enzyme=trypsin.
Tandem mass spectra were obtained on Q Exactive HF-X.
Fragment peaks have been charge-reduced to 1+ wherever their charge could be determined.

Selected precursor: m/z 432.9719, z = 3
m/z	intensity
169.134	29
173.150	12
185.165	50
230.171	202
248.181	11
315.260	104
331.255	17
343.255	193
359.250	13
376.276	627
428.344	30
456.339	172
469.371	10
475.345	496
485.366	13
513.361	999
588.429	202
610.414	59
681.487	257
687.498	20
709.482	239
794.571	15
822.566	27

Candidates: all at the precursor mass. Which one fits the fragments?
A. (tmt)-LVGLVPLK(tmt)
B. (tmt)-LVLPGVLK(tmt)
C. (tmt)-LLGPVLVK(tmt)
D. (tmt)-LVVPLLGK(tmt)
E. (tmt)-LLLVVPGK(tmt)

C
Compare the matched b and y ions: 2 for A, 4 for B, 10 for C, 2 for D and 3 for E.

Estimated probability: 99%
Fragment ions: y(1) 376.276; y(2) 475.345; y(3) 588.429; y(4) 687.498; b(1) 343.255; b(2) 456.339; b(3) 513.361; b(4) 610.414; b(5) 709.482; b(6) 822.566; y(1)-NH3 359.250; a(1) 315.260; a(2) 428.344; a(3) 485.366; a(5) 681.487; a(6) 794.571; intact tag 230.171